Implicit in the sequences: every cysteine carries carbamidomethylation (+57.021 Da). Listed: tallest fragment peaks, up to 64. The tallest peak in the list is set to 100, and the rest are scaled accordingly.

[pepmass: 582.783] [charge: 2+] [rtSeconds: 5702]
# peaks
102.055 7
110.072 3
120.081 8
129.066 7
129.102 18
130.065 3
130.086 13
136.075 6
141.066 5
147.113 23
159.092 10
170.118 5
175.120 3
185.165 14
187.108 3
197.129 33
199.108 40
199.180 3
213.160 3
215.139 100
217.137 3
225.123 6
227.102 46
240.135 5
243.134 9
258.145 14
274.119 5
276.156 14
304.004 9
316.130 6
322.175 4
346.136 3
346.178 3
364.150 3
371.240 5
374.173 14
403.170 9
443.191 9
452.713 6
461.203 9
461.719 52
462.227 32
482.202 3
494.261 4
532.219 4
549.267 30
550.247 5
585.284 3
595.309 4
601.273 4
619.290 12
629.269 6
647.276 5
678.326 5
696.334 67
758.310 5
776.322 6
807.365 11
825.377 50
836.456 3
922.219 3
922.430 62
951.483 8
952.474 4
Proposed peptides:
1. ELPEFSWEK (confidence 99%)
Theoretical neutral mass: 1163.5499 Da
Explained intensity: 73%
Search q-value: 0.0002
Source protein: S-adenosylmethionine synthase (metK, A0AAI8QG96)
Location: 364-372
Precursor neutral mass: 1163.551 Da
Stretches of unproven order: E1-L2, S6-W7
Fragment assignments: 102.055 is a1 | 120.081 is immonium F | 129.102 is y1-H2O | 130.086 is y1-NH3 | 147.113 is y1 | 159.092 is immonium W | 199.108 is int PE-CO | 215.139 is a2 | 225.123 is b2-H2O | 227.102 is int PE | 243.134 is b2 | 258.145 is y2-H2O | 274.119 is int SW | 276.156 is y2 | 316.130 is int WE | 322.175 is b3-H2O | 364.150 is int EFS | 374.173 is int PEF | 452.713 is y7-H2O++ | 461.203 is int PEFS | 461.719 is y7++ | 549.267 is y4 | 678.326 is y5-H2O | 696.334 is y5 | 776.322 is int PEFSWE | 807.365 is y6-H2O | 825.377 is y6 | 922.430 is y7

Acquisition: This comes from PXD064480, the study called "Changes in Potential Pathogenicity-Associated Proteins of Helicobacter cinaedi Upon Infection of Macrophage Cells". Species of origin: Helicobacter cinaedi CCUG 18818 = ATCC BAA-847. Sample details: strain: ATCC BAA-847. Protein cleavage by trypsin. The measurements were made on Q Exactive HF.